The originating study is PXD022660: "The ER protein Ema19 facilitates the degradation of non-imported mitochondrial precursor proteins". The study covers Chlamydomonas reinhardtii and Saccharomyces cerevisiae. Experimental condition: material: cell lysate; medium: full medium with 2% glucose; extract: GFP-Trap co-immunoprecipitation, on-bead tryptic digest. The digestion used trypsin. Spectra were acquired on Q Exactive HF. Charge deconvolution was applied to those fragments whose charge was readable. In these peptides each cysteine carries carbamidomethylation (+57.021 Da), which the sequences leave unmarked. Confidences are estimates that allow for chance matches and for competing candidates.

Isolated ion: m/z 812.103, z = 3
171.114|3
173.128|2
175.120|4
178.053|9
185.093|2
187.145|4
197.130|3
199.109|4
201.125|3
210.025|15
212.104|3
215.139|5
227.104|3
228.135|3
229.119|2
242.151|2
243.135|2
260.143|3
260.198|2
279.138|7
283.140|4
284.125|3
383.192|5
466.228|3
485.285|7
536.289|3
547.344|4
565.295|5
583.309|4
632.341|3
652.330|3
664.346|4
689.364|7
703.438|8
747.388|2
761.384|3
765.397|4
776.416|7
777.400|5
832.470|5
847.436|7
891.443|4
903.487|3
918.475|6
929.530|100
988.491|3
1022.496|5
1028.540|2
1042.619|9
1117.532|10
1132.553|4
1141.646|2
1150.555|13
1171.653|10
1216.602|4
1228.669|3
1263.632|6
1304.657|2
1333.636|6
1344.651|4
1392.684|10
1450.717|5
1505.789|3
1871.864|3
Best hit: MKYIQTEQQIEIPEGVTVSIK
Conf.: very high
Next best: nothing close
Mods: none | Formula: C108H180N26O35S | Calculated monoisotopic mass: 2433.2825 Da | Intensity explained: 58% | Bonds covered: 14 of 20 | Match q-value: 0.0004 | Precursor neutral mass: 2433.287 Da | Stretches of unproven order: M1-K2, E7-Q8, G15-V16, T17-S19, I20-K21
Matched peaks: internal-VT-CO = 173.128, internal-PE-CO = 199.109, internal-VT = 201.125, b3^2 = 212.104, y4-NH3^2 = 215.139, internal-PE = 227.104, internal-IQ = 242.151, internal-IE = 243.135, b2 = 260.143, y2 = 260.198, internal-PEG = 284.125, internal-PEGV = 383.192, b4 = 536.289, y5 = 547.344, internal-PEGVTV = 583.309, b5 = 664.346, y7 = 703.438, b6-H2O = 747.388, b6 = 765.397, y8 = 832.470, y9 = 929.530, b8 = 1022.496, y10 = 1042.619, b9-H2O = 1132.553, b9 = 1150.555, y11 = 1171.653, b10 = 1263.632, b11 = 1392.684